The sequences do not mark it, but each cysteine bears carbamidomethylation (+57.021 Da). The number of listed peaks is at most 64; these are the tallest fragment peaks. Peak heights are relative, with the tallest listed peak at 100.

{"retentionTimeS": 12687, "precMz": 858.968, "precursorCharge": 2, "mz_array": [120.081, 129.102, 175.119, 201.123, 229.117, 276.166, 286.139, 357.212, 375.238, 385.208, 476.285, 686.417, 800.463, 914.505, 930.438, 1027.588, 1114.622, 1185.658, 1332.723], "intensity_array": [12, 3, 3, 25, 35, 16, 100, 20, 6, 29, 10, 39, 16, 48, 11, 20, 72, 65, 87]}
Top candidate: DLGVFASLNNPLTVTR [99%]
PTMs: none; Calculated mass: 1715.9206 Da; Share of listed intensity explained: 98%; Cleavages seen: 13 of 15; Source protein: Aminodeoxychorismate synthase / para-aminobenzoate synthase multi-enzyme complex (pabA, Q88QR8); Location: 111-126; Residues the ladder does not order: D1-L2, P11-L12
What each peak is: 175.119 = y1 | 276.166 = y2 | 375.238 = y3 | 476.285 = y4 | 686.417 = y6 | 800.463 = y7 | 914.505 = y8 | 1027.588 = y9 | 1114.622 = y10 | 1185.658 = y11 | 1332.723 = y12 | 229.117 = b2 | 286.139 = b3 | 385.208 = b4 | 201.123 = a2 | 357.212 = a4 | 120.081 = immonium F

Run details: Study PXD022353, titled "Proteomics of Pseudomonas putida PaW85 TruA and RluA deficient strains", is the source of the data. The sample was obtained from Pseudomonas putida KT2440. Experimental condition: strain: PaW85 (KT2440 isogenic); material: whole cells; genotype: rluA deletion; medium: M9 glucose + casamino acids; time: mid-log phase. Protease used: trypsin. Run on LTQ Orbitrap XL.